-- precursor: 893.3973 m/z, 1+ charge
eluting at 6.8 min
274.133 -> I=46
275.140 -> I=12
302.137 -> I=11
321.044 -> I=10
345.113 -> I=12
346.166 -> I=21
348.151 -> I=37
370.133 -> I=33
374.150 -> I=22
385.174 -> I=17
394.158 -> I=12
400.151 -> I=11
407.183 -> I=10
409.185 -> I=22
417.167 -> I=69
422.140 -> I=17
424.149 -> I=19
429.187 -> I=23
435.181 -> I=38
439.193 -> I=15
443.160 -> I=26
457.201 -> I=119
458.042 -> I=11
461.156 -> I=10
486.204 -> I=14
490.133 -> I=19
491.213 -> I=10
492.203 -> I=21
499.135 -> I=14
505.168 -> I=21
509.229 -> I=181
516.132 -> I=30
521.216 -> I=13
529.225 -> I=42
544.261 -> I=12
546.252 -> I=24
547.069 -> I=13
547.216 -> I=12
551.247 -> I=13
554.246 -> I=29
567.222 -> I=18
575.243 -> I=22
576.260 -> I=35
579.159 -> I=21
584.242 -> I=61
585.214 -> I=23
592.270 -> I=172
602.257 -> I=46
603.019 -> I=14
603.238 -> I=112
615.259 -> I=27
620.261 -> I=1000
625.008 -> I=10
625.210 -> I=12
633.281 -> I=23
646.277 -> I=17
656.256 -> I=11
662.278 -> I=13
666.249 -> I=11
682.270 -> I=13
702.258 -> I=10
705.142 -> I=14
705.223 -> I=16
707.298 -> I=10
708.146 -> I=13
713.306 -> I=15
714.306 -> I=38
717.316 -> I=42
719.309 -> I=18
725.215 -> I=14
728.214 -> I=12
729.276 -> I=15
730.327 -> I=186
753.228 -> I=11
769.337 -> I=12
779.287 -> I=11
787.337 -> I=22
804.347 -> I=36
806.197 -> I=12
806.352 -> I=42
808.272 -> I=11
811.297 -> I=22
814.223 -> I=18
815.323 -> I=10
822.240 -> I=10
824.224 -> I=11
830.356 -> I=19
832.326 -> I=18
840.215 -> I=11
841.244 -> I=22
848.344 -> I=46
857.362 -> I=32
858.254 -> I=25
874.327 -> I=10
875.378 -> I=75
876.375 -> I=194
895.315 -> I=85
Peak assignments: 620.261 -> b6+, 876.375 -> p-NH3+, 730.327 -> y8+, 592.270 -> a6+, 457.201 -> PSSGQ internal, 603.238 -> b6-NH3+, 875.378 -> p-H2O+, 417.167 -> b4-H2O+, 602.257 -> b6-H2O+, 274.133 -> y3+, 717.316 -> b7+, 529.225 -> y6-NH3+, 435.181 -> b4+, 348.151 -> b3+, 804.347 -> b8+, 554.246 -> PSSGQP internal, 615.259 -> y7-H2O+, 546.252 -> y6+, 633.281 -> y7+, 787.337 -> b8-NH3+, 492.203 -> b5+, 385.174 -> y4-NH3+, 713.306 -> y8-NH3+, 275.140 -> y3+ isotope, 407.183 -> a4+
Candidate: YPSSGQPSA
Confidence: 99%
Modifications: none; Calculated mass: 892.3927 Da; Precursor mass error: -3.0 ppm; Bonds covered: 8 of 8; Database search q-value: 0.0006; Stretches of unproven order: none

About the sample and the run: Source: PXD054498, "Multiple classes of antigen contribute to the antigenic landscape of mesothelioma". Sample: Homo sapiens. Sample conditions: material: pleural effusion cells; clinical group: epithelioid malignant pleural mesothelioma; extract: HLA class I peptides (W6/32 immunoprecipitation). These peptides were analyzed without prior protease digestion. Instrument for these spectra: Bruker Daltonics timsTOF series.